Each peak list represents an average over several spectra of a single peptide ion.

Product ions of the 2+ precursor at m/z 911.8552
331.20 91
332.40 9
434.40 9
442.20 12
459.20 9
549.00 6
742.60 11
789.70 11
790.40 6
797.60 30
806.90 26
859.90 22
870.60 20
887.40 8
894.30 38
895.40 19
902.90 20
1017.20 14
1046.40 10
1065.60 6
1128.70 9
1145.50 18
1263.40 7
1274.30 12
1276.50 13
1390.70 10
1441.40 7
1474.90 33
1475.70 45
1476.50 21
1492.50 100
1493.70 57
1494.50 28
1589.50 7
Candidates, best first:
  DNGM(ox)DEEEQNDAQPSK, probability 99%
Explained intensity: 51%
Cleavages seen: 7 of 15
From protein: Ribosome assembly protein rrb1 (rrb1, Q9P783)
Peak labels:
331.20 → y(3)
459.20 → y(4)
887.40 → y(8)
1145.50 → y(10)
797.60 → y(14) 2+
549.00 → b(5)
1492.50 → b(13)
1589.50 → b(14)
442.20 → y(4)-NH3
1046.40 → b(9)-H2O
1276.50 → b(11)-NH3
902.90 → prec-H2O 2+
1493.70 → b(13) isotope

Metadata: Sample origin: Schizosaccharomyces pombe. Fragmentation: CID. Fragment tolerance: 0.5 m/z.